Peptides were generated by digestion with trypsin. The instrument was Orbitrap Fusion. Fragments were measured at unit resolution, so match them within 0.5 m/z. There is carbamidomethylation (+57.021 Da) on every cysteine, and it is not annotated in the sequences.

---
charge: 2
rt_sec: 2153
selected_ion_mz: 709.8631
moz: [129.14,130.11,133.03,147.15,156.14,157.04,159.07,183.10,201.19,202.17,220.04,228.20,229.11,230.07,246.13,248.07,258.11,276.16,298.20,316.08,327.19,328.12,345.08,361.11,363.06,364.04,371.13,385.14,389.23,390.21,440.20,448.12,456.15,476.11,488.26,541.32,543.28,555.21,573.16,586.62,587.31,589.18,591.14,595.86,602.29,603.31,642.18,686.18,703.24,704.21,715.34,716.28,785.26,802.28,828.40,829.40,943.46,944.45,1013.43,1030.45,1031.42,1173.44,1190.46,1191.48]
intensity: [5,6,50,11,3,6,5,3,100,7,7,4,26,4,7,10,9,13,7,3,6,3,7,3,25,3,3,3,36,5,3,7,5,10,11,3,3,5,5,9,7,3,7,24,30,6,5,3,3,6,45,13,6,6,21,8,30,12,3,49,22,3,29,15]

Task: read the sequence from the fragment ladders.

For precursor m/z 709.8631 and charge 2+: neutral mass 1417.712 Da.

y ladder as read from the C-terminus, with water plus a proton (19.018) as the base:
y1 147.15: +128.13 = K/Q
y2 276.16: +129.01 = E
y3 389.23: +113.07 = L/I
y4 488.26: +99.03 = V
y5 602.29: +114.03 = N
y6 715.34: +113.05 = L/I
y7 828.40: +113.06 = L/I
y8 943.46: +115.06 = D
y10 1190.46: +247.00 = possibly C(+57.02) + S (order not shown)
Delta mass, final y ion to intact peptide (MH+): 228.26 = possibly D + L/I, or E + V, or M + P, or N + N (order not shown)

We read the b series from the N-terminus, starting from a proton (1.007):
b2 229.11: +228.10 = possibly D + L/I, or E + V, or M + P, or N + N (order not shown)
b4 476.11: +247.00 = possibly C(+57.02) + S (order not shown)
b5 591.14: +115.03 = D
b6 704.21: +113.07 = L/I

What the steps support is {228.10}{247.00}DLLNVLE(K/Q); they leave the rest open. Read L as L or I.

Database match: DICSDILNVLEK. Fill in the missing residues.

228.10 Da is DI, whose residues add up to 228.111.
247.00 Da is C(cam)S, whose residues add up to 247.063.
Its calculated mass is 1417.712 Da, and the precursor gives 1417.712.

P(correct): 99%
Identified fragments:
147.15 → y(1)
276.16 → y(2)
389.23 → y(3)
488.26 → y(4)
602.29 → y(5)
715.34 → y(6)
828.40 → y(7)
943.46 → y(8)
1190.46 → y(10)
595.86 → y(10)^2
229.11 → b(2)
476.11 → b(4)
591.14 → b(5)
704.21 → b(6)
129.14 → y(1)-18
130.11 → y(1)-17
258.11 → y(2)-18
1173.44 → y(10)-17
573.16 → b(5)-18
686.18 → b(6)-18
201.19 → a(2)
361.11 → a(3)
448.12 → a(4)
1030.45 → y(9) or b(9)
390.21 → y(3) 13C
603.31 → y(5) 13C
716.28 → y(6) 13C
829.40 → y(7) 13C
944.45 → y(8) 13C
1191.48 → y(10) 13C